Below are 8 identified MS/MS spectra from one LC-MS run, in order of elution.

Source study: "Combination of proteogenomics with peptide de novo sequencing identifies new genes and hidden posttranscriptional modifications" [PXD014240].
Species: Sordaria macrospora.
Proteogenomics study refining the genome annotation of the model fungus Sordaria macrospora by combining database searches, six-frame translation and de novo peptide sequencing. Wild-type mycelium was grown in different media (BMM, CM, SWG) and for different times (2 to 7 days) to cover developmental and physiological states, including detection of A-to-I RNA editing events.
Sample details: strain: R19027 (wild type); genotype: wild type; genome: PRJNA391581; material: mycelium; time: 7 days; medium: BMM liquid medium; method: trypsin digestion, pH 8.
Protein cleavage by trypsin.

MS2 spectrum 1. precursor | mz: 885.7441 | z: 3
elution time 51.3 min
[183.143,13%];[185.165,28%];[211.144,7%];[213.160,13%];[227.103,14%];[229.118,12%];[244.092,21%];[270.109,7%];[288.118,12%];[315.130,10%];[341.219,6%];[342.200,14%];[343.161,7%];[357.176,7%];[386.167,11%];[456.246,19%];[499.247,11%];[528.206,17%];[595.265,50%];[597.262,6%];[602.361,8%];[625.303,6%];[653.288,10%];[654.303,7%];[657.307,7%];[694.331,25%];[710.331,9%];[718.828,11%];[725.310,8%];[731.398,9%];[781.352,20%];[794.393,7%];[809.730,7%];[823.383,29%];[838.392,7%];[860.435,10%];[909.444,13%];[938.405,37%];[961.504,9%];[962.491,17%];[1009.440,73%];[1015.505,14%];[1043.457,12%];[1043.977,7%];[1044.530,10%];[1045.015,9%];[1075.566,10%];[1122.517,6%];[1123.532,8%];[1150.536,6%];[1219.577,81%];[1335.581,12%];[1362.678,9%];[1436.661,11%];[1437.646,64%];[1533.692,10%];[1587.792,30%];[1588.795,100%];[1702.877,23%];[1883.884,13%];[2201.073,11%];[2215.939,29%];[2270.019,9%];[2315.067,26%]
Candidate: ATDVEHQKPEWDPIADEVPYC(+57.02)R
ID confidence: 99%
Not ruled out: none
Molecular formula: C116H171N31O39S; Backbone bonds with an ion: 11 of 21
Identified fragments: 595.265 -> y4, 694.331 -> y5, 823.383 -> y6, 938.405 -> y7, 1009.440 -> y8, 1122.517 -> y9, 1219.577 -> y10, 288.118 -> b3, 653.288 -> b6, 781.352 -> b7, 909.444 -> b8, 1436.661 -> b12, 718.828 -> b12^2+, 1533.692 -> b13, 270.109 -> b3-H2O, 528.206 -> PEWD internal
Probable second peptide in the scan: IVQDLGEQALPESEALTEEGKAAQK (3+), giving 213.160 -> b2, 341.219 -> b3, 456.246 -> b4, 602.361 -> y6, 1587.792 -> y15

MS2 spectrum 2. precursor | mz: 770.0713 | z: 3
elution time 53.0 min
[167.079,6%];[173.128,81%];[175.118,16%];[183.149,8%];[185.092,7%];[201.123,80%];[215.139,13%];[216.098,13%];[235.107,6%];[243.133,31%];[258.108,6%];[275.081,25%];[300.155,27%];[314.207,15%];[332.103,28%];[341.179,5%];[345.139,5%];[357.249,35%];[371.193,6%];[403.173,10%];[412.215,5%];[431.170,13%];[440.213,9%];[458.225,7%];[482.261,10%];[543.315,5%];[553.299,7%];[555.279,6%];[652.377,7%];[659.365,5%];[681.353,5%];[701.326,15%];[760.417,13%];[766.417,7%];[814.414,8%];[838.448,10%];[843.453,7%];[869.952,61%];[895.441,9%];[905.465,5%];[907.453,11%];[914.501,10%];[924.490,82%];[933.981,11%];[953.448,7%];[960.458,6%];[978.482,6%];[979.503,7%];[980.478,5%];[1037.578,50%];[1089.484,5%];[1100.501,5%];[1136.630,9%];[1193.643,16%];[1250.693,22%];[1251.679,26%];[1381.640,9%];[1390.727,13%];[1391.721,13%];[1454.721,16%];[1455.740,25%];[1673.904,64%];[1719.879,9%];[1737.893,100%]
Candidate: SLLEGAPSVGM(+15.99)GGVISANGTHPLK
ID confidence: 99%
Not ruled out: none
Molecular formula: C99H166N28O33S; Backbone bonds with an ion: 12 of 23
Identified fragments: 357.249 -> y3, 652.377 -> y6, 766.417 -> y7, 924.490 -> y9, 1037.578 -> y10, 1136.630 -> y11, 1193.643 -> y12, 1250.693 -> y13, 1454.721 -> y15, 1737.893 -> y18, 201.123 -> b2, 314.207 -> b3, 907.453 -> y9-NH3, 1673.904 -> y18-CH4SO, 1719.879 -> y18-H2O, 482.261 -> b5-H2O, 553.299 -> b6-H2O, 173.128 -> a2, 185.092 -> PS internal, 215.139 -> LE-CO internal, 243.133 -> LE internal, 258.108 -> EGA internal, 300.155 -> LEG internal, 341.179 -> PSVG internal, 371.193 -> LEGA internal

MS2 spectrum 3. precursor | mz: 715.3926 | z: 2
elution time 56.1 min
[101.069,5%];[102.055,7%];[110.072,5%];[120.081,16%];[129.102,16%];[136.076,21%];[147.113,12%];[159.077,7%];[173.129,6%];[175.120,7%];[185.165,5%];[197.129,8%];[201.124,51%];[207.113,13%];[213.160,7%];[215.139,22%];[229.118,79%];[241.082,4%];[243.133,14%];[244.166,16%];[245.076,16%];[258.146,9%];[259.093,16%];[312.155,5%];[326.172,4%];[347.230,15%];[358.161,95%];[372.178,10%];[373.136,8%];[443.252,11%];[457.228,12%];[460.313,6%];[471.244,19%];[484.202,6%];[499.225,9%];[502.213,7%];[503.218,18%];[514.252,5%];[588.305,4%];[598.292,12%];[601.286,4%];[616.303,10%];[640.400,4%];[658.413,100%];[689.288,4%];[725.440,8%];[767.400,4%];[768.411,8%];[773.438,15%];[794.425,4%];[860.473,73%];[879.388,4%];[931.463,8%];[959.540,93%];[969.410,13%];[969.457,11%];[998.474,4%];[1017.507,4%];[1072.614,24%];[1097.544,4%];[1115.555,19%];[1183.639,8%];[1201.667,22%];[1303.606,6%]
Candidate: VEEIVSDPTLSLK
ID confidence: 99%
Not ruled out: none
Molecular formula: C63H108N14O23; Backbone bonds with an ion: 9 of 12
Identified fragments: 147.113 -> y1, 347.230 -> y3, 460.313 -> y4, 658.413 -> y6, 773.438 -> y7, 860.473 -> y8, 959.540 -> y9, 1201.667 -> y11, 229.118 -> b2, 358.161 -> b3, 471.244 -> b4, 129.102 -> y1-H2O, 640.400 -> y6-H2O, 201.124 -> a2, 443.252 -> a4, 185.165 -> IV-CO internal, 197.129 -> TL-H2O internal, 213.160 -> IV internal, 215.139 -> TL internal, 241.082 -> EE-H2O internal, 243.133 -> EI internal, 259.093 -> EE internal, 372.178 -> EEI internal, 102.055 -> immonium E

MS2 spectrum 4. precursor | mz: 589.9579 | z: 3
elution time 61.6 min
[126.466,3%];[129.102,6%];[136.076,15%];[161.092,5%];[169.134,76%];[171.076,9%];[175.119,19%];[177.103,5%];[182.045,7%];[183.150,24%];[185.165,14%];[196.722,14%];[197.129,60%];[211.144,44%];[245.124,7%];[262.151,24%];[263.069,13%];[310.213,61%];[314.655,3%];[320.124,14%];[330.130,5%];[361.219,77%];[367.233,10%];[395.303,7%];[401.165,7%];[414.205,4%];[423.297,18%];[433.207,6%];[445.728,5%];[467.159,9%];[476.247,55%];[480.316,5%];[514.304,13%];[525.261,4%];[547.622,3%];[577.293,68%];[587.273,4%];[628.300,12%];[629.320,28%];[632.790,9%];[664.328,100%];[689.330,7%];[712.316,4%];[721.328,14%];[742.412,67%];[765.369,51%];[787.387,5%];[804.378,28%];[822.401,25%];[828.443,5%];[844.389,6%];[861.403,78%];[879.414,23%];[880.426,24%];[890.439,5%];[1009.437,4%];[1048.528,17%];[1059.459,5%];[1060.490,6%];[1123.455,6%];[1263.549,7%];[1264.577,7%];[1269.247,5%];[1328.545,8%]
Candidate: IPVIGFDM(+15.99)GGTSTDVSR
ID confidence: 99%
Not ruled out: none
Molecular formula: C75H122N20O27S; Backbone bonds with an ion: 14 of 16
Identified fragments: 175.119 -> y1, 262.151 -> y2, 361.219 -> y3, 476.247 -> y4, 577.293 -> y5, 664.328 -> y6, 765.369 -> y7, 822.401 -> y8, 879.414 -> y9, 211.144 -> b2, 310.213 -> b3, 423.297 -> b4, 480.316 -> b5, 742.412 -> b7, 245.124 -> y2-NH3, 804.378 -> y8-H2O, 861.403 -> y9-H2O, 1328.545 -> y13-NH3, 183.150 -> a2, 395.303 -> a4, 169.134 -> PV-CO internal, 197.129 -> PV internal, 263.069 -> DM(+15.99) internal, 320.124 -> GFD internal, 367.233 -> PVIG internal, 433.207 -> IGFD internal, 467.159 -> GFDM(+15.99) internal, 514.304 -> PVIGF internal

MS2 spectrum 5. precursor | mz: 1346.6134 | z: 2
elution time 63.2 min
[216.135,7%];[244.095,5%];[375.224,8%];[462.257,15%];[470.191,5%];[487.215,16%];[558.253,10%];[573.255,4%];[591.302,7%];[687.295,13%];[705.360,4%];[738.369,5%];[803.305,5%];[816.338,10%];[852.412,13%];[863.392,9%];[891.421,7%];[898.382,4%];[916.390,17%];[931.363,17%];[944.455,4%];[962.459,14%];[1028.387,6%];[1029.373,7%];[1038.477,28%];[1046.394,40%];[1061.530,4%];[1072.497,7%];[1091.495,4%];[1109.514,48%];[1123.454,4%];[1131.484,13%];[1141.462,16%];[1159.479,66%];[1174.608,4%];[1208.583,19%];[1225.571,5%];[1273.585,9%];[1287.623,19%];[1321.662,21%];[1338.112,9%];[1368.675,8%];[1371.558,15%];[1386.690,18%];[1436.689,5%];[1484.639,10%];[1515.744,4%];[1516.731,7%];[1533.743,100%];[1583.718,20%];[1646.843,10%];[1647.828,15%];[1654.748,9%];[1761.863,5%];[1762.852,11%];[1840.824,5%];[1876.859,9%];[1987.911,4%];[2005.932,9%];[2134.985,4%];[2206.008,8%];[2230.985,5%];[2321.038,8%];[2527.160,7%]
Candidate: NEKDAEEDDIPDLVAGENFESKVE
ID confidence: 99%
Not ruled out: none
Molecular formula: C113H174N28O48; Backbone bonds with an ion: 19 of 23
Identified fragments: 375.224 -> y3, 462.257 -> y4, 591.302 -> y5, 738.369 -> y6, 852.412 -> y7, 1038.477 -> y9, 1109.514 -> y10, 1208.583 -> y11, 1321.662 -> y12, 1436.689 -> y13, 1533.743 -> y14, 1646.843 -> y15, 1761.863 -> y16, 2005.932 -> y18, 2134.985 -> y19, 2206.008 -> y20, 2321.038 -> y21, 244.095 -> b2, 487.215 -> b4, 558.253 -> b5, 687.295 -> b6, 816.338 -> b7, 931.363 -> b8, 1046.394 -> b9, 1159.479 -> b10, 1371.558 -> b12, 1484.639 -> b13, 1583.718 -> b14, 1654.748 -> b15, 1840.824 -> b17, 2230.985 -> b20, 1091.495 -> y10-H2O, 1515.744 -> y14-H2O, 1516.731 -> y14-NH3, 1987.911 -> y18-H2O, 470.191 -> b4-NH3, 1028.387 -> b9-H2O, 1029.373 -> b9-NH3, 1141.462 -> b10-H2O, 2527.160 -> b23-H2O, 1131.484 -> a10, 1338.112 -> prec-NH3^2+, 216.135 -> SK internal, 1762.852 -> y16 M+1

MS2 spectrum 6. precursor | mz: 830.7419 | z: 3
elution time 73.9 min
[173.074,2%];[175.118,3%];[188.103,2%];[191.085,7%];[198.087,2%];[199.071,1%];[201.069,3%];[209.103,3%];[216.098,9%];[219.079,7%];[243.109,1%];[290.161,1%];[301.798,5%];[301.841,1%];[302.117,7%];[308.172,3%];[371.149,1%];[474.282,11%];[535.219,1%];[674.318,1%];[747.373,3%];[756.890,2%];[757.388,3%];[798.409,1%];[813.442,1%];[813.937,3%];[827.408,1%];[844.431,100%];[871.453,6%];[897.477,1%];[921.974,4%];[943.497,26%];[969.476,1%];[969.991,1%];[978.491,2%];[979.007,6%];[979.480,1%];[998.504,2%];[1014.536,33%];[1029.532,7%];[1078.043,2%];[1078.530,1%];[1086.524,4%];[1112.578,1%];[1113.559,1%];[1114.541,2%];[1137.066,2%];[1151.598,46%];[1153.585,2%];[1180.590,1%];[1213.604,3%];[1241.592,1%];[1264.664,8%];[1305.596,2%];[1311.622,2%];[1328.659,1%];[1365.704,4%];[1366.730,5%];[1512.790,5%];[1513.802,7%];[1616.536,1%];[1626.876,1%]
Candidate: MSTNTNTDIFTIHAVPGTDIWR
ID confidence: 99%
Not ruled out: none
Molecular formula: C109H168N30O35S; Backbone bonds with an ion: 13 of 21
Identified fragments: 175.118 -> y1, 474.282 -> y3, 747.373 -> y6, 844.431 -> y7, 943.497 -> y8, 1014.536 -> y9, 1151.598 -> y10, 1264.664 -> y11, 1365.704 -> y12, 1512.790 -> y13, 756.890 -> y13^2+, 813.442 -> y14^2+, 978.491 -> y17^2+, 219.079 -> b2, 535.219 -> b5, 827.408 -> y7-NH3, 969.991 -> y17-NH3^2+, 201.069 -> b2-H2O, 302.117 -> b3-H2O, 191.085 -> a2, 188.103 -> TN-CO internal, 198.087 -> TN-H2O internal, 209.103 -> HA internal, 216.098 -> TN internal, 308.172 -> HAV internal, 1513.802 -> y13 M+1

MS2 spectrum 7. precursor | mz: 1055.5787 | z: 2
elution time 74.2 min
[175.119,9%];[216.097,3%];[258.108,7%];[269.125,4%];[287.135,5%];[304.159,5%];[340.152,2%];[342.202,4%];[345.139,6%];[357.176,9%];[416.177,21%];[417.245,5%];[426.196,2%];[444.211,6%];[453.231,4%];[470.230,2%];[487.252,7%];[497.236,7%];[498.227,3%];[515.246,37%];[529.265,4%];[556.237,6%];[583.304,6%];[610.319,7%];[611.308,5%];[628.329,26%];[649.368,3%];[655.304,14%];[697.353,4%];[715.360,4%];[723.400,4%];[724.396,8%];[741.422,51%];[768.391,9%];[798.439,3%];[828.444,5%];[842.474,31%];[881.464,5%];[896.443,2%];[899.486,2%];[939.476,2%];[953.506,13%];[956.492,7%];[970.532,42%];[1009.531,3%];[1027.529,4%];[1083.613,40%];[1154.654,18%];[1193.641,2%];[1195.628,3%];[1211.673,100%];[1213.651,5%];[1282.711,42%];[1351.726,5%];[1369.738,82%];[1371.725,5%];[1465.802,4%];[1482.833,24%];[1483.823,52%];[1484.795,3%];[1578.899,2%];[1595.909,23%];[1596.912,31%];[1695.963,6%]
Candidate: ASQEVILSAGAIQTPNLLER
ID confidence: 99%
Not ruled out: none
Molecular formula: C91H156N26O31; Backbone bonds with an ion: 15 of 19
Identified fragments: 175.119 -> y1, 304.159 -> y2, 417.245 -> y3, 842.474 -> y7, 970.532 -> y8, 1083.613 -> y9, 1154.654 -> y10, 1211.673 -> y11, 1282.711 -> y12, 1482.833 -> y14, 1595.909 -> y15, 287.135 -> b3, 416.177 -> b4, 515.246 -> b5, 628.329 -> b6, 741.422 -> b7, 828.444 -> b8, 899.486 -> b9, 1369.738 -> b14, 953.506 -> y8-NH3, 1465.802 -> y14-NH3, 1578.899 -> y15-NH3, 269.125 -> b3-H2O, 497.236 -> b5-H2O, 610.319 -> b6-H2O, 611.308 -> b6-NH3, 723.400 -> b7-H2O, 881.464 -> b9-H2O, 939.476 -> b10-NH3, 1009.531 -> b11-H2O, 1351.726 -> b14-H2O, 487.252 -> a5, 216.097 -> SQ internal, 258.108 -> QE internal, 342.202 -> EVI internal, 345.139 -> SQE internal, 357.176 -> QEV internal, 444.211 -> SQEV internal, 1596.912 -> y15 M+1

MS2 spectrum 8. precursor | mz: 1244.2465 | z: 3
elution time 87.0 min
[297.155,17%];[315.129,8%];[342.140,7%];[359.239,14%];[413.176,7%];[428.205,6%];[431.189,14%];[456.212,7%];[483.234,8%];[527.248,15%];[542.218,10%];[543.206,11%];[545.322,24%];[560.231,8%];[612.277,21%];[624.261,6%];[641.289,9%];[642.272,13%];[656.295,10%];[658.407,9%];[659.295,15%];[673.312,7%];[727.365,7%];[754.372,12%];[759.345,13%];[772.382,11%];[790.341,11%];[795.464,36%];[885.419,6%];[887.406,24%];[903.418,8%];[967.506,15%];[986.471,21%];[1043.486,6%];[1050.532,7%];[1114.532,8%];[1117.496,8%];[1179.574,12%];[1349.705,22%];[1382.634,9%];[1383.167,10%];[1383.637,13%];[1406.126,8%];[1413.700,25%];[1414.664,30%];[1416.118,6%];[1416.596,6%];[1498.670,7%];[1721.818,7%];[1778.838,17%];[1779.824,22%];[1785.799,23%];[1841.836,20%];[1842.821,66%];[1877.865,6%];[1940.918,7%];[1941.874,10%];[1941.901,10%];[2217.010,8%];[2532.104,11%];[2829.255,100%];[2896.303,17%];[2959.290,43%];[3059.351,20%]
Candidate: ISGTNAEVMPAQWEFQVGPC(+57.02)DGIEM(+15.99)GDHLWLAR
ID confidence: 90%
Not ruled out: none
Molecular formula: C163H244N44O51S3; Backbone bonds with an ion: 15 of 32
Identified fragments: 359.239 -> y3, 545.322 -> y4, 658.407 -> y5, 795.464 -> y6, 967.506 -> y8, 1114.532 -> y9, 1413.700 -> y12, 1785.799 -> y15, 1842.821 -> y16, 1941.901 -> y17, 2217.010 -> y19, 2532.104 -> y21, 1414.664 -> y24^2+, 2959.290 -> y25, 673.312 -> b7, 772.382 -> b8, 903.418 -> b9, 1406.126 -> y24-NH3^2+, 456.212 -> b5-NH3, 527.248 -> b6-NH3, 656.295 -> b7-NH3, 754.372 -> b8-H2O, 885.419 -> b9-H2O, 297.155 -> PAQ internal, 315.129 -> NAE internal, 483.234 -> PAQW internal, 612.277 -> PAQWE internal, 759.345 -> PAQWEF internal